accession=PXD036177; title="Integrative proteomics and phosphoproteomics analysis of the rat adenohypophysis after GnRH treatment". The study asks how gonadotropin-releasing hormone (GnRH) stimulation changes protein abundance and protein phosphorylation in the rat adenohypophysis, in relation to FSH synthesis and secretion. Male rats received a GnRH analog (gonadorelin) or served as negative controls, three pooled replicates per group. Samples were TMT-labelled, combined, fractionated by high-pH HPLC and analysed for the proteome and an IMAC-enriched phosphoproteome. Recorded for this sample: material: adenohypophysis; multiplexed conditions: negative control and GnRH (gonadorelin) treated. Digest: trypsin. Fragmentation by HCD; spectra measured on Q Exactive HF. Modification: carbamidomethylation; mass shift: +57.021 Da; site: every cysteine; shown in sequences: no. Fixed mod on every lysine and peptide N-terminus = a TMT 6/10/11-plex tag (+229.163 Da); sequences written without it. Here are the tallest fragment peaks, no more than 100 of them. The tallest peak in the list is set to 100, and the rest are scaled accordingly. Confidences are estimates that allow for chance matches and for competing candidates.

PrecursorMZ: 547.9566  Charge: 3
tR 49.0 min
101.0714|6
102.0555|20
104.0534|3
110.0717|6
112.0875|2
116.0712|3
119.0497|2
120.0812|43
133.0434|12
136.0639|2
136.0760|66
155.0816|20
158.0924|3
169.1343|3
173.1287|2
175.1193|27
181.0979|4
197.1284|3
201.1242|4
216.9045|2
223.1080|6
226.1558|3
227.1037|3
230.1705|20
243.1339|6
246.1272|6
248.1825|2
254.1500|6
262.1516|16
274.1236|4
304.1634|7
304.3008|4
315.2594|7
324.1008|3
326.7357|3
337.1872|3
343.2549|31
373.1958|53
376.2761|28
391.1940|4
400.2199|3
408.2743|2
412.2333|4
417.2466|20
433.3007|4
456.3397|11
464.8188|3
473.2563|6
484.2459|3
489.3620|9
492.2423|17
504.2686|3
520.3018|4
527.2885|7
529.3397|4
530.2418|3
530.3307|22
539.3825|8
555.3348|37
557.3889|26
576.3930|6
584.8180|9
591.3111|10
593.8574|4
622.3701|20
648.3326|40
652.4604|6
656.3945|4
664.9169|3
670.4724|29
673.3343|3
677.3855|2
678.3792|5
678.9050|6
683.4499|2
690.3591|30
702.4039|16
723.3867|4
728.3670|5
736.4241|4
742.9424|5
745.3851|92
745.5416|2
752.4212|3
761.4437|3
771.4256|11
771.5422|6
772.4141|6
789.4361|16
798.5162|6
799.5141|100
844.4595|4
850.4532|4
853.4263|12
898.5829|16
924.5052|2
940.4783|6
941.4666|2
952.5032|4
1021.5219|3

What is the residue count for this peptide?
11 residues in total.

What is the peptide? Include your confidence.
1. LPDFSYCILER: almost certain, 99%

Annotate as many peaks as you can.
102.0555 = Imm-E; 112.0875 = Imm-R-NH3; 120.0812 = Imm-F; 133.0434 = Imm-C(cam); 136.0760 = Imm-Y; 158.0924 = y1-NH3; 175.1193 = y1; 230.1705 = tag ion; 304.1634 = y2; 315.2594 = a1; 343.2549 = b1; 400.2199 = y3-NH3; 417.2466 = y3; 530.3307 = y4; 555.3348 = b3; 673.3343 = y5-NH3; 690.3591 = y5; 702.4039 = b4; 761.4437 = a5; 771.4256 = b5-H2O; 789.4361 = b5; 853.4263 = y6; 924.5052 = a6; 952.5032 = b6

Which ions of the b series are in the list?
b1, b3, b4, b5 and b6.

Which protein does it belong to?
General transcription factor 3C polypeptide 1 (Gtf3c1, Q63505), residues 173 to 183.

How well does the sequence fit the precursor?
+2.7 ppm, based on a calculated m/z of 547.9551.

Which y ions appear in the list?
y1, y2, y3, y4, y5 and y6.